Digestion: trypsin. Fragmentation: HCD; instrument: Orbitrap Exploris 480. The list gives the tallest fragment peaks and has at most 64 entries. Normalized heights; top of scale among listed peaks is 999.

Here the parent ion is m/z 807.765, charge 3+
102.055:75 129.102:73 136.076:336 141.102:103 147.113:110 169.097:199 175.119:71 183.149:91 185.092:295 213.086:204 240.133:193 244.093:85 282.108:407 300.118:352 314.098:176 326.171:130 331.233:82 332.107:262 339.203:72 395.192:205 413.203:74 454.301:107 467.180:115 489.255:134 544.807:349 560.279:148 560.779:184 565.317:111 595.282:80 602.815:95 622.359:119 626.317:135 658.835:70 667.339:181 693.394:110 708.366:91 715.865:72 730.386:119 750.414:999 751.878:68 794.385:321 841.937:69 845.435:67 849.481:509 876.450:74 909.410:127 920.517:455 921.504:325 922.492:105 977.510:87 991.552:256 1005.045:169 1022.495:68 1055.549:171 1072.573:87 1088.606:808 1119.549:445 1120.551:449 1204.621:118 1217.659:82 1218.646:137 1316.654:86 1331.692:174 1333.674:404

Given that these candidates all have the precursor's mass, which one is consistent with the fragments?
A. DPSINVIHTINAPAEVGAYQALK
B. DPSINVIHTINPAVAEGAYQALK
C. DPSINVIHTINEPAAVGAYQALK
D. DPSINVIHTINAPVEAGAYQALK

Answer: C
Matched b and y ions by option: 19 for A, 18 for B, 26 for C and 18 for D.

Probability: 99%
Fragment annotation: 147.11 [y1] | 331.23 [y3] | 622.36 [y5] | 693.39 [y6] | 750.41 [y7] | 849.48 [y8] | 920.52 [y9] | 991.55 [y10] | 1088.61 [y11] | 544.81 [y11^2+] | 1217.66 [y12] | 1331.69 [y13] | 841.94 [y16^2+] | 1005.05 [y19^2+] | 213.09 [b2] | 300.12 [b3] | 413.20 [b4] | 626.32 [b6] | 876.45 [b8] | 977.51 [b9] | 489.26 [b9^2+] | 1204.62 [b11] | 602.82 [b11^2+] | 1333.67 [b12] | 667.34 [b12^2+] | 715.87 [b13^2+] | 129.10 [y1-H2O] | 282.11 [b3-H2O] | 395.19 [b4-H2O] | 1072.57 [b10-H2O] | 1316.65 [b12-NH3] | 658.84 [b12-NH3^2+] | 185.09 [a2] | 141.10 [internal PA-CO] | 169.10 [internal PA] | 240.13 [internal PAA] | 244.09 [internal NE] | 339.20 [internal PAAV] | 102.06 [immonium E] | 136.08 [immonium Y]
Probable second peptide in the scan: ESDYPIDPM(+15.99)FLDR [z=2] - 175.12 [y1] | 332.11 [b3] | 794.39 [y6] | 909.41 [y7] | 1022.50 [y8] | 1119.55 [y9]